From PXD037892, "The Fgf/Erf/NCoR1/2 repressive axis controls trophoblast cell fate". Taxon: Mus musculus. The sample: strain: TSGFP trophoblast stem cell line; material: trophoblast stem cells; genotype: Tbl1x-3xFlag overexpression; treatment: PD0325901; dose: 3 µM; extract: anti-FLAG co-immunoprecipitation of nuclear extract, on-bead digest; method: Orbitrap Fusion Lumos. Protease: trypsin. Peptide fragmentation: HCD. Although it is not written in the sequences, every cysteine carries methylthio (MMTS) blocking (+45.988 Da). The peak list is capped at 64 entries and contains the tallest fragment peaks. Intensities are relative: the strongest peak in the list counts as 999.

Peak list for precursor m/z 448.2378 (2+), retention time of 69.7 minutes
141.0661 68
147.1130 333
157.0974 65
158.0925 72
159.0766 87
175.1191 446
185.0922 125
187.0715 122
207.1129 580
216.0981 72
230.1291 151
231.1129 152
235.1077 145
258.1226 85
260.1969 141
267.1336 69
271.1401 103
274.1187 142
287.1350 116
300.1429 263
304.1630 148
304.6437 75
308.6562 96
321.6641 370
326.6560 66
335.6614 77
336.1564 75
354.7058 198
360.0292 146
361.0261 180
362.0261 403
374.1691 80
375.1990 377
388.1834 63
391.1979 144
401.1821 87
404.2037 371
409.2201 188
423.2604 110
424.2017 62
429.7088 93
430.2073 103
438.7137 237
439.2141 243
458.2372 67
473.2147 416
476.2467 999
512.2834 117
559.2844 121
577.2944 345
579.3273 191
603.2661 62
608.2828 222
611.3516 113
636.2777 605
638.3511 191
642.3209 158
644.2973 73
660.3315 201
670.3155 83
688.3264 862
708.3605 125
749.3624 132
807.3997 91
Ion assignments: 147.11 y1+ +K, 260.20 y2+ +L, 423.26 y3+ +Y, 638.35 y5+ +SQ, 258.12 b2+ +WA, 473.21 b4+ +SQ, 636.28 b5+ +Y, 749.36 b6+ +L, 230.13 a2+, 608.28 a5+
Candidate sequences:
  WASQYLK (85%)
Monoisotopic mass: 894.4600 Da; Precursor mass error: +1.2 ppm; Intensity explained: 19%; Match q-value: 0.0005; Protein: Endoplasmic reticulum resident protein 29 (Erp29, P57759); Residues: 200-206; Species: Mus musculus; Stretches of unproven order: W1-A2, S3-Q4